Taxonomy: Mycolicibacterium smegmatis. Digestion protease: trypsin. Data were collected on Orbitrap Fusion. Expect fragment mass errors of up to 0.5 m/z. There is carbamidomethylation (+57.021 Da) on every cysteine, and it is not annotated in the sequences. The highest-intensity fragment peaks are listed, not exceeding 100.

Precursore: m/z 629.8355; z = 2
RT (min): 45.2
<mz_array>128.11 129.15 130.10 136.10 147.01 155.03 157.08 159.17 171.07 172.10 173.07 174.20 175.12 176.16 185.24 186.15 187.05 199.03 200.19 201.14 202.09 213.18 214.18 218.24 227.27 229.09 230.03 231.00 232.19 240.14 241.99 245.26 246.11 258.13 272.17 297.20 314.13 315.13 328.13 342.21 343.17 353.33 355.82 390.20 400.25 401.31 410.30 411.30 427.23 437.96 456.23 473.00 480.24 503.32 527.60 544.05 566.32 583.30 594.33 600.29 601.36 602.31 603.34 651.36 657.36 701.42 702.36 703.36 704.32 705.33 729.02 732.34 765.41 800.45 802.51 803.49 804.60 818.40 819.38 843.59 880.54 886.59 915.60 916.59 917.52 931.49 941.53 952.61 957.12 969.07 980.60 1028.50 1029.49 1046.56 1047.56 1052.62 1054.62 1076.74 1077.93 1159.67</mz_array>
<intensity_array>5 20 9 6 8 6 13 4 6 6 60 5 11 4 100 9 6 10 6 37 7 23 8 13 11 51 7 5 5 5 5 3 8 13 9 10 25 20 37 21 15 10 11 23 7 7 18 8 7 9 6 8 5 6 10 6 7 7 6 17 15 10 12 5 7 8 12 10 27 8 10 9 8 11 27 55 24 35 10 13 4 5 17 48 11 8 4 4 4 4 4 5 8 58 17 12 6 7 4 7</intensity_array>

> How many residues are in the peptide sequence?
Number of residues: 12.

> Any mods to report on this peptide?
The answer is no.

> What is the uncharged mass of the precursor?
With 1.00728 as the proton mass, (m/z − 1.00728) × 2 = 1257.656 Da.

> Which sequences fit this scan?
VIDISNNLGDAK - 99%

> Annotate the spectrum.
- 129.15: y(1)-H2O
- 147.01: y(1)
- 185.24: a(2)
- 201.14: y(2)-NH3
- 213.18: b(2)
- 218.24: y(2)
- 328.13: b(3)
- 390.20: y(4)
- 503.32: y(5)
- 600.29: y(6)-NH3
- 818.40: y(8)
- 819.38: y(8) isotope
- 931.49: y(9)
- 1028.50: y(10)-H2O
- 1029.49: y(10)-NH3
- 1046.56: y(10)
- 1047.56: y(10) isotope
- 1159.67: y(11)

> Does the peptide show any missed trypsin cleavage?
No.

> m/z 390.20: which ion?
For m/z 390.20, the assignment is y(4): the last 4 residues (GDAK), charge 1+.